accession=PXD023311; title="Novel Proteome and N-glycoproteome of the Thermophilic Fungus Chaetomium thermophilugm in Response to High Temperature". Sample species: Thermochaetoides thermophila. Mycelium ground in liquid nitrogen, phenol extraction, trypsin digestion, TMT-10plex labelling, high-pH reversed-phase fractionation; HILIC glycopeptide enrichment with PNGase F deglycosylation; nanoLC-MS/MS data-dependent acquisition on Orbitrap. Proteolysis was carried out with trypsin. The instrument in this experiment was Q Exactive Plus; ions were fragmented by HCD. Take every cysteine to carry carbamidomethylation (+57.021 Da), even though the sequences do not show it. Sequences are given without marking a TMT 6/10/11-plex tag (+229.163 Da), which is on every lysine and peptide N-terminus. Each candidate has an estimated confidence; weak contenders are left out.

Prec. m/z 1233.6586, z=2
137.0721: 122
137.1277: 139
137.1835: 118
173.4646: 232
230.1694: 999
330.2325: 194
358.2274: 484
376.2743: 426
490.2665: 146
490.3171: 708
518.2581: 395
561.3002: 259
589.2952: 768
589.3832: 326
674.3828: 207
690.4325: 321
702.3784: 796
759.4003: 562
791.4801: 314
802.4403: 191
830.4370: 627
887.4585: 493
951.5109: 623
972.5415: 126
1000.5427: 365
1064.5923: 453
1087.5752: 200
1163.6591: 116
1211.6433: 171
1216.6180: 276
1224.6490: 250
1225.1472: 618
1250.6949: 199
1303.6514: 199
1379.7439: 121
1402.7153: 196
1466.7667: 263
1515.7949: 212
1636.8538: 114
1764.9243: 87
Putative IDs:
- QCALGAGLSESVICTTVNK - 0.99
Calculated mass: 2465.3024 Da
Intensity explained: 93%
Cleavages seen: 18 of 18
From protein: acetyl-CoA C-acetyltransferase (CTHT_0054890, G0SBV1)
Taxon: Chaetomium thermophilum
Order taken from the database: none
Interpreted peaks:
137.0721: 122 "unassigned"
137.1277: 139 "unassigned"
137.1835: 118 "unassigned"
173.4646: 232 "unassigned"
230.1694: 999 "cleaved tag"
330.2325: 194 "a1"
358.2274: 484 "b1"
376.2743: 426 "y1"
490.2665: 146 "a2"
490.3171: 708 "y2"
518.2581: 395 "b2"
561.3002: 259 "a3"
589.2952: 768 "b3"
589.3832: 326 "y3"
674.3828: 207 "a4"
690.4325: 321 "y4"
702.3784: 796 "b4"
759.4003: 562 "b5"
791.4801: 314 "y5"
802.4403: 191 "a6"
830.4370: 627 "b6"
887.4585: 493 "b7"
951.5109: 623 "y6"
972.5415: 126 "a8"
1000.5427: 365 "b8"
1064.5923: 453 "y7"
1087.5752: 200 "b9"
1163.6591: 116 "y8"
1211.6433: 171 "unassigned"
1216.6180: 276 "b10"
1224.6490: 250 "p-H2O^2+"
1225.1472: 618 "p-NH3^2+"
1250.6949: 199 "y9"
1303.6514: 199 "b11"
1379.7439: 121 "y10"
1402.7153: 196 "b12"
1466.7667: 263 "y11"
1515.7949: 212 "b13"
1636.8538: 114 "unassigned"
1764.9243: 87 "y15"